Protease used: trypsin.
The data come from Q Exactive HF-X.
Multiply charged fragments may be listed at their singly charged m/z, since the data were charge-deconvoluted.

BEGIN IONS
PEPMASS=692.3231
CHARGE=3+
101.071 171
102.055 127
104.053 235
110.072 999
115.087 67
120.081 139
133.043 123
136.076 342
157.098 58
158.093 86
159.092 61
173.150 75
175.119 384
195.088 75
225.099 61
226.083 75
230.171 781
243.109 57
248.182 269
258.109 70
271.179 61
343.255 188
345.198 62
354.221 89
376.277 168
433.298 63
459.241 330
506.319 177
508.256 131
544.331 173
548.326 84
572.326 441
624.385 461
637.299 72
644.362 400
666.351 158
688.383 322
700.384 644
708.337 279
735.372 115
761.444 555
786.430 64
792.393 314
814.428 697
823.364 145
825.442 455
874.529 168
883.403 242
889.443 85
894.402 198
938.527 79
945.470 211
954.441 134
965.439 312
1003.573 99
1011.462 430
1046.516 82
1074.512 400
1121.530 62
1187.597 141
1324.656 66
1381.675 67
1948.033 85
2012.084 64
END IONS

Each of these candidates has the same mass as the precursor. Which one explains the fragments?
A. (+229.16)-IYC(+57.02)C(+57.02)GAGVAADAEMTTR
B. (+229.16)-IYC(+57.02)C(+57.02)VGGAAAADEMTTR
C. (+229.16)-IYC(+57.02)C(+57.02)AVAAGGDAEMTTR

(+229.16)-IYC(+57.02)C(+57.02)GAGVAADAEMTTR (A).

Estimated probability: 99%
Explained peaks: 175.119 y1; 508.256 y4; 637.299 y5; 708.337 y6; 823.364 y7; 894.402 y8; 965.439 y9; 1121.530 y11; 343.255 b1; 506.319 b2; 666.351 b3; 883.403 b5; 954.441 b6; 1011.462 b7; 158.093 y1-NH3; 258.109 int AAD; 102.055 imm(E); 104.053 imm(M); 133.043 imm(C(cam)); 136.076 imm(Y); 230.171 tag ion